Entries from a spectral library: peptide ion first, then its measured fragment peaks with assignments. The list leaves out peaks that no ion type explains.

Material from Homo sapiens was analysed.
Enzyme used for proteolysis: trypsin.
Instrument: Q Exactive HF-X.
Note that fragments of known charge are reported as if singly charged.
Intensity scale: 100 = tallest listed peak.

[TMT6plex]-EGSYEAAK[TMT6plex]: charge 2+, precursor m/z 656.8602
	102.055 : 4 = imm E
	136.076 : 4 = imm Y
	230.171 : 76 = cleaved tag
	331.219 : 10 = a1
	359.214 : 13 = b1
	376.277 : 18 = y1
	416.236 : 4 = b2
	447.314 : 10 = y2
	475.273 : 3 = a3
	503.268 : 9 = b3
	518.352 : 12 = y3
	629.383 : 2 = y4-H2O
	638.336 : 5 = a4
	647.395 : 6 = y4
	666.332 : 5 = b4
	767.380 : 5 = a5
	795.375 : 16 = b5
	810.459 : 3 = y5
	866.413 : 10 = b6
	897.496 : 2 = y6
	937.445 : 6 = b7
	954.516 : 8 = y7
	1312.720 : 100 = p
Assignment confidence: 99%

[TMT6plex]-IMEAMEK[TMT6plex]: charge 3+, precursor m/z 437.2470
	102.055 : 16 = imm E
	104.053 : 48 = imm M
	230.171 : 50 = cleaved tag
	233.096 : 3 = internal ME-CO
	244.158 : 6 = y2-H2O++
	261.091 : 2 = internal ME
	309.678 : 1 = y3-H2O++
	315.260 : 17 = a1
	343.255 : 47 = b1
	359.249 : 2 = y1-NH3
	376.277 : 70 = y1
	446.301 : 4 = a2
	474.296 : 45 = b2
	487.309 : 19 = y2-H2O
	505.320 : 74 = y2
	575.344 : 24 = a3
	603.339 : 100 = b3
	618.348 : 5 = y3-H2O
	636.360 : 15 = y3
	646.381 : 11 = a4
	656.367 : 2 = b4-H2O
	674.376 : 39 = b4
	707.398 : 2 = y4
	805.418 : 2 = b5
Assignment confidence: 99%